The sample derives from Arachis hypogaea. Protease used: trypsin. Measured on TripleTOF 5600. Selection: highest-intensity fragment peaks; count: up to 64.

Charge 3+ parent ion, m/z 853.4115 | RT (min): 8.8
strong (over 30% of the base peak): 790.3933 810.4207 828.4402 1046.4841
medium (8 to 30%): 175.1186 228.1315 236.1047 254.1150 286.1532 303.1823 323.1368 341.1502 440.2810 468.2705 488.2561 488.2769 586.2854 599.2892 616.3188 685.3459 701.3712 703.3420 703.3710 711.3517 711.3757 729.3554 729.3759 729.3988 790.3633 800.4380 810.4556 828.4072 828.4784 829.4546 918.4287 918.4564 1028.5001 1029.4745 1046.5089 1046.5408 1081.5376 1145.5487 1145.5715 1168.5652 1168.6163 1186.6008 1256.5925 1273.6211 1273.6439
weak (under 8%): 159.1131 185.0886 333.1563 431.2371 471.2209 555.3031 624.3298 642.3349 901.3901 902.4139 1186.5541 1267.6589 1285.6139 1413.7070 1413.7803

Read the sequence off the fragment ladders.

Neutral mass 2557.213 Da (precursor m/z 853.4115, 3+).

y-ion series, C-terminus onward, starting at 19.018 (water plus a proton):
y1 175.1186: +156.1008 = R
y2 303.1823: +128.0637 = Q
y3 431.2371: +128.0548 = Q
y4 488.2561: +57.0190 = G
y5 616.3188: +128.0627 = Q
y6 703.3420: +87.0232 = S
y7 790.3933: +87.0513 = S
y9 1046.5089: +256.1156 = possibly Q + Q
y10 1145.5715: +99.0626 = V
y11 1273.6211: +128.0496 = Q
Last y -> MH+ (whole peptide): 1284.60 = an unassigned stretch

With a proton (1.007) as the starting point, the b ladder from the N-terminus reads:
b1 468.2705: +467.2632 = Y with the terminal +304.21
b2 555.3031: +87.0326 = S
b3 642.3349: +87.0318 = S
b4 729.3759: +87.0410 = S
b5 828.4402: +99.0643 = V
b? 1186.6008: +358.1606 = an unassigned stretch

Joining the ladders at b 1186.6008 and y 1273.6211: 99.01 = V

Sequence with mass gaps: [+304.2054]-YSSSV[358.1606]VQV[256.1156]SSQGQQR.

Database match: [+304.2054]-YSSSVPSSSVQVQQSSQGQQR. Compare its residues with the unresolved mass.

PSSS accounts for the 358.1606 gap (calc. 358.149).
QQ accounts for the 256.1156 gap (calc. 256.117).
Calculated mass 2557.268 Da; observed 2557.213 Da.

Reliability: 99%
Fragment matches:
175.1186: y1+
185.0886: int(PS)
228.1315: int(VQ)
286.1532: y2-NH3+
303.1823: y2+
431.2371: y3+
440.2810: a1+
468.2705: b1+
471.2209: y4-NH3+
488.2561: y4+
555.3031: b2+
586.2854: int(PSSSVQ)
599.2892: y5-NH3+
616.3188: y5+
624.3298: b3-H2O+
642.3349: b3+
685.3459: y6-H2O+
701.3712: a4+
703.3420: y6+
711.3517: b4-H2O+
729.3759: b4+
790.3933: y7+
800.4380: a5+
810.4207: b5-H2O+
828.4402: b5+
829.4546: b5+ 13C
901.3901: y8-NH3+
918.4287: y8+
1028.5001: y9-H2O+
1029.4745: y9-NH3+
1046.5089: y9+
1081.5376: b8-H2O+
1145.5715: y10+
1168.5652: b9-H2O+
1186.6008: b9+
1256.5925: y11-NH3+
1267.6589: b10-H2O+
1273.6211: y11+
1285.6139: b10+
1413.7070: b11+